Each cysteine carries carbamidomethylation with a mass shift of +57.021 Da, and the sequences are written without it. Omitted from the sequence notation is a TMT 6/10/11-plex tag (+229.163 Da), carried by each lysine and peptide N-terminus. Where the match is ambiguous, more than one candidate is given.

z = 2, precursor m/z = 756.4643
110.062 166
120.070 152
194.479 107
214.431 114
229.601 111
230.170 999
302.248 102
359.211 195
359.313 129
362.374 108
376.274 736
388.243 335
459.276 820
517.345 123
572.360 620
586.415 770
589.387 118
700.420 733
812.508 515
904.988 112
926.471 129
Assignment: SAALQPEPIK (prob. 0.99)
Calculated mass: 1510.9125 Da
Share of listed intensity explained: 77%
Bonds covered: 6 of 9
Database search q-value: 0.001
From protein: Sortilin-related receptor (SORL1, Q92673)
Species: Homo sapiens
Explained peaks: tag ion (230.170), y1 (376.274), b2 (388.243), b3 (459.276), b4 (572.360), y3 (586.415), b5 (700.420), y5 (812.508)

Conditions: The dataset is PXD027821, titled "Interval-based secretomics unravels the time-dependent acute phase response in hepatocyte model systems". Taxon: Homo sapiens. Sample conditions: material: secretome (cell culture supernatant). The peptides result from digestion with trypsin. The measurements were made on Q Exactive.